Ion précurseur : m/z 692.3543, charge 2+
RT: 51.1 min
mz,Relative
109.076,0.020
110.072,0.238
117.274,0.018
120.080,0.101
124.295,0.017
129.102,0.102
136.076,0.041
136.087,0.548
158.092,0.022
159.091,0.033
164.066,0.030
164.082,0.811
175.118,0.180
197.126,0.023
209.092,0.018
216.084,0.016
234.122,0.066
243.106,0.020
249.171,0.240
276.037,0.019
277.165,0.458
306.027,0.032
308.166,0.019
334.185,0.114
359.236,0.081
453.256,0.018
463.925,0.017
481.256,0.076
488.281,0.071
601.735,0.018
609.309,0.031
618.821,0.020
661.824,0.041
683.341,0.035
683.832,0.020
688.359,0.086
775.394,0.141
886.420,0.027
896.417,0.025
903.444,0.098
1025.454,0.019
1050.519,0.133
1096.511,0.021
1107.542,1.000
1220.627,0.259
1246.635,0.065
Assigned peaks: 110.072 = immonium H; 120.080 = immonium F; 136.087 = a1; 158.092 = y1-NH3; 164.082 = b1; 175.118 = y1; 249.171 = a2; 277.165 = b2; 334.185 = b3; 359.236 = y3; 481.256 = b4; 488.281 = y4; 609.309 = b5; 683.341 = parent-H2O++; 683.832 = parent-NH3++; 688.359 = y6; 775.394 = y7; 886.420 = y8-NH3; 896.417 = b8; 903.444 = y8; 1025.454 = b9; 1050.519 = y9; 1096.511 = b10; 1107.542 = y10; 1220.627 = y11
Rank 1: [Delta:H(2)C(2)]-HLGFQSAEEALR
Probability: 85%
Modified residues: an acetaldehyde adduct on the N-terminus
Error: -0.2 ppm
Bonds covered: 10 of 11
Protein's organism: Homo sapiens

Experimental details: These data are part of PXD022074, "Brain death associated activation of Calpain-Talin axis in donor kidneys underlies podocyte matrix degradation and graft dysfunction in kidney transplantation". Organism of origin: Homo sapiens. Recorded for this sample: run type: fraction series; material: kidney cortex biopsy, pooled; fraction: gel slice 17. Peptides were produced with trypsin as the protease. Data were collected on Q Exactive HF.